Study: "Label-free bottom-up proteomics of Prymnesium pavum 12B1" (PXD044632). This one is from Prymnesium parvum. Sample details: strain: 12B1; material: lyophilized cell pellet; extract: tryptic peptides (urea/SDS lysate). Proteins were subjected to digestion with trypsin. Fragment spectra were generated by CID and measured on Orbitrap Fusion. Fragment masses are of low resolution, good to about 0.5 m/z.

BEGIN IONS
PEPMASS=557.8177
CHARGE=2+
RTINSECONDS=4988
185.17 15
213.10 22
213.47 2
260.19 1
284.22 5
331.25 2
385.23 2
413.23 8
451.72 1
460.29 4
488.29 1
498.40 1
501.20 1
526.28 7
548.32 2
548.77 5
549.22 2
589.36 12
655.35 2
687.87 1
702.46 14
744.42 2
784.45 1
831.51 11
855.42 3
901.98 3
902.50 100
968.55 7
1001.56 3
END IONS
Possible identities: {"IVAEIEEALK": "99%"}
Chemical formula: C50H87N11O17
Theoretical neutral mass: 1113.6281 Da
Explained intensity: 93%
Cleavages seen: 9 of 9
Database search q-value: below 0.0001
From protein: RRM domain-containing protein (AB1Y20_019138, A0AB34JTH0)
Labelled peaks: y8 (902.50) | b2 (213.10) | a2 (185.17) | y6 (702.46) | y5 (589.36) | y7 (831.51) | b4 (413.23) | b5 (526.28) | b9 (968.55) | parent-H2O^2+ (548.77) | b3 (284.22) | y4 (460.29) | b8 (855.42) | y9 (1001.56) | b6 (655.35) | y3 (331.25) | y2 (260.19) | b7 (784.45)